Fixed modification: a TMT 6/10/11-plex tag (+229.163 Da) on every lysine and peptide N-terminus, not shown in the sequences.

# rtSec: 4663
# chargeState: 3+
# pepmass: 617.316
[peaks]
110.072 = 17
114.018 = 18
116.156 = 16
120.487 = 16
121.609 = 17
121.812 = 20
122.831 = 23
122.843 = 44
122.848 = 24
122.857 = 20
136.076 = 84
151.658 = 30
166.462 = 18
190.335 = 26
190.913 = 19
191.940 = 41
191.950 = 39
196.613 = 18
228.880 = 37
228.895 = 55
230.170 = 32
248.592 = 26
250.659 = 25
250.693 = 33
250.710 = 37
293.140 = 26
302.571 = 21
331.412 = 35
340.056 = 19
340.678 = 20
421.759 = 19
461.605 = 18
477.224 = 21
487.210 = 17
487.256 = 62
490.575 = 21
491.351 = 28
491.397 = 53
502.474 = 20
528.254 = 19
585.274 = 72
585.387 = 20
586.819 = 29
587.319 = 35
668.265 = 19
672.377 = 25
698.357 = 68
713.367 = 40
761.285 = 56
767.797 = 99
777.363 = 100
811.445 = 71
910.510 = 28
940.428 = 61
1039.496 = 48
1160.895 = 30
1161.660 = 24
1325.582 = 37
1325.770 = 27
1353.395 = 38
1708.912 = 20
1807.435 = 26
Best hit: EM(ox)GVDYVIIGHSER (very likely, 90%)
Modifications: oxidation on M2 | Molecular formula: C77[13C]4H129N20[15N]O26S | Calculated monoisotopic mass: 1848.9243 Da | Intensity explained: 33% | Bonds covered: 6 of 13 | Protein: Triosephosphate isomerase (tpiA, A0A0J6UPB2) | Protein positions: 85-98 | Organism: Lacticaseibacillus rhamnosus | Measured neutral mass: 1848.926 Da | Stretches of unproven order: E1-D5, H11-R14
Peaks accounted for: b5 777.36; Imm-Y 136.08; y5 585.27; y7 811.45; y6 698.36; b6 940.43; b7 1039.50; b5-CH4SO 713.37; intact tag 230.17; y8 910.51; y5^2 293.14; y6-H2O^2 340.68; y4 528.25; Imm-H 110.07

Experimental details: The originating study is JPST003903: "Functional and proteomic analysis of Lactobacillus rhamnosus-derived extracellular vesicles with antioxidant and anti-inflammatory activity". Organism: Lacticaseibacillus rhamnosus. Sample details: strain: BS-Pro-8 (KCTC 15876BP); material: bacterial vesicles (extracellular vesicles and cell-derived vesicles, pooled); method: TMT 6-plex, nano-LC C18, Orbitrap Exploris 480; tmt channels: extracellular vesicles and cell-derived vesicles. Proteins were digested with trypsin. Fragmentation | HCD.